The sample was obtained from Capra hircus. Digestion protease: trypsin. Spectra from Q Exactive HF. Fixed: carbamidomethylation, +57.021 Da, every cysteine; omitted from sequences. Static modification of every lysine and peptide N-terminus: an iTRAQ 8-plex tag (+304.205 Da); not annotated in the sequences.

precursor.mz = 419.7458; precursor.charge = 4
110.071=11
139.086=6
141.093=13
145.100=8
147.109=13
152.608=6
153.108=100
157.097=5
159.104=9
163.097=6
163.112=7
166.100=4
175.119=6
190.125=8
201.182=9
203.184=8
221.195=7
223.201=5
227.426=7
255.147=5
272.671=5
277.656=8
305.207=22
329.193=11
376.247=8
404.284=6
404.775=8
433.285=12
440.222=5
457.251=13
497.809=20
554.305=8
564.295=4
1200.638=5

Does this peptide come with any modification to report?
No modification to report.

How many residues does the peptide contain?
A total of 11 residues.

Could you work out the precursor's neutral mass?
It is 1674.954 Da, since (m/z − 1.00728) × 4 gives that value.

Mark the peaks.
y1+: 175.119
y3+: 329.193
y4+: 457.251
y5+: 554.305
y5++: 277.656
b1+: 376.247
b2++: 404.775
b3++: 433.285
b4++: 497.809
y2-NH3+: 255.147
y4-NH3+: 440.222

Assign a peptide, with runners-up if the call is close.
AKGEAGPQGPR
Chance of being right: 0.99

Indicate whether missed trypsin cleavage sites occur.
1 missed, following K2.

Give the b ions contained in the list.
b1, b2, b3 and b4.

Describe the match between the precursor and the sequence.
The deviation from the calculated m/z of 419.7479 is -5.1 ppm.

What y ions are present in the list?
y1, y3, y4 and y5.